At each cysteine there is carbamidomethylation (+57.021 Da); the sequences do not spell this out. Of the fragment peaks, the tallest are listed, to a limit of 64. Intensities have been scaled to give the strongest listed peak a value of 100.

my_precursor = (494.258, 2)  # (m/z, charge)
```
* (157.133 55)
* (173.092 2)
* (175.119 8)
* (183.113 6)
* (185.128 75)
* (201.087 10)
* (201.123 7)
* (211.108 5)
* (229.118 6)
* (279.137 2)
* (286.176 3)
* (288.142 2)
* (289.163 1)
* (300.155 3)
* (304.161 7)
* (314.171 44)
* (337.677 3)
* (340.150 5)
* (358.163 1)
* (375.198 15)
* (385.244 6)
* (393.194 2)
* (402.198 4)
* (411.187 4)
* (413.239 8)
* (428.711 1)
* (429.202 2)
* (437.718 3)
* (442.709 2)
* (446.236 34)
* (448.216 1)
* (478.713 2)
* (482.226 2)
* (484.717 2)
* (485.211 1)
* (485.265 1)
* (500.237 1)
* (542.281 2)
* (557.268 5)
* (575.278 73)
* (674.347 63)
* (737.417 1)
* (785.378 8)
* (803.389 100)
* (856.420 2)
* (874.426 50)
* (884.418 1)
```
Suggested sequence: LAEVEAAER - secure, 99%
PTMs: none; Monoisotopic mass: 986.5033 Da; Cleavages seen: 8 of 8; Species: Schizosaccharomyces pombe; Precursor neutral mass: 986.501 Da
Peak labels: 803.39 [y7], 185.13 [b2], 575.28 [y5], 674.35 [y6], 157.13 [a2], 874.43 [y8], 314.17 [b3], 446.24 [y4], 375.20 [y3], 201.09 [int(AE)], 413.24 [b4], 175.12 [y1], 785.38 [y7-H2O], 201.12 [int(EV-CO)], 304.16 [y2], 385.24 [a4], 229.12 [int(EV)], 557.27 [y5-H2O], 340.15 [int(EVE-H2O)], 211.11 [int(EV-H2O)], 402.20 [y7^2+], 300.16 [int(AEV)], 337.68 [y6^2+], 286.18 [a3], 437.72 [y8^2+], 173.09 [int(AE-CO)], 542.28 [b5], 288.14 [y5^2+], 393.19 [y7-H2O^2+], 279.14 [y5-H2O^2+], 856.42 [y8-H2O], 428.71 [y8-H2O^2+], 358.16 [int(EVE)]

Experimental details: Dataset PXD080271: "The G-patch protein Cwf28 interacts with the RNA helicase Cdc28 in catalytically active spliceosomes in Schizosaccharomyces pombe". The sample derives from Schizosaccharomyces pombe. Experimental condition: strain: h- cwf28-TAP::KanMX4; genotype: Cwf28 C-terminally TAP-tagged; material: tandem affinity purification eluate from cells; treatment: bait: Cwf28-TAP; medium: YE + 5S, 32 °C; extract: tandem affinity purification, tryptic digest. Digestion of the proteins employed trypsin. Acquired on LTQ Orbitrap Elite with HCD.